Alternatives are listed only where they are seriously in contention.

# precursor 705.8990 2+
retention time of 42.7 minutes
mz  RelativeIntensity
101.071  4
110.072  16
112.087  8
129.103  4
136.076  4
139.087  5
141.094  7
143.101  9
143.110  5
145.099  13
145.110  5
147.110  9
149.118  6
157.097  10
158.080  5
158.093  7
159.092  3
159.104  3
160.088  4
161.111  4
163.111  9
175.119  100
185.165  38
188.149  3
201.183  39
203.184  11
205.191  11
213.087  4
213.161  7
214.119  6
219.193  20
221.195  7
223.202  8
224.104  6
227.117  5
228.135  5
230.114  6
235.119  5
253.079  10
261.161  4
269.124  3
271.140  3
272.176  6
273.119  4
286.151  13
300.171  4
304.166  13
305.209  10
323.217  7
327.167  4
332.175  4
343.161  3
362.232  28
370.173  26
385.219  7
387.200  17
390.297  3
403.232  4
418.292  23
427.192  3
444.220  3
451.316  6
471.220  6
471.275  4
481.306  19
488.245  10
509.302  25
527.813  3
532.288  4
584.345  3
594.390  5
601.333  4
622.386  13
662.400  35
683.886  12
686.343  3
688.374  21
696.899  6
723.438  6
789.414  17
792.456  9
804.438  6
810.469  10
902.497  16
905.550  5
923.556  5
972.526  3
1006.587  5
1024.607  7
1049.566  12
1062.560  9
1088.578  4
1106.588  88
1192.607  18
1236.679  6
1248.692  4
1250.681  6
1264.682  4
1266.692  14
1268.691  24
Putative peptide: [+304.2054]-GFLTSITPDR [99%]
Modified residues: an iTRAQ 8-plex tag on the N-terminus | Calculated mass: 1409.7821 Da | Mass error: +0.9 ppm | From protein: Fibronectin type-III domain-containing protein (C7M84_005575, A0A3R7SUM1) | Position in protein: 800-809 | Protein's organism: Penaeus vannamei | Precursor neutral mass: 1409.783 Da | Order not shown by the fragments: P8-D9
Marked peaks: 175.119 [y1] | 362.232 [b1] | 370.173 [y3-NH3] | 509.302 [b2] | 688.374 [y6] | 481.306 [a2] | 789.414 [y7] | 387.200 [y3] | 902.497 [y8] | 622.386 [b3] | 1049.566 [y9] | 488.245 [y4] | 810.469 [b5] | 792.456 [b5-H2O] | 112.087 [Imm-R-NH3] | 1024.607 [b7] | 158.093 [y1-NH3] | 471.220 [y4-NH3] | 723.438 [b4] | 1236.679 [b9] | 696.899 [p-H2O^2] | 923.556 [b6] | 594.390 [a3] | 905.550 [b6-H2O] | 1006.587 [b7-H2O] | 601.333 [y5] | 273.119 [y2-NH3]

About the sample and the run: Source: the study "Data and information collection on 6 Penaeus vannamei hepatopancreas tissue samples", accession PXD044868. This sample is of Penaeus vannamei origin. Experimental condition: material: hepatopancreas; treatment: white spot syndrome virus infection; time: 12 h post infection. Digestion enzyme: trypsin. Mass spectrometer: Q Exactive HF.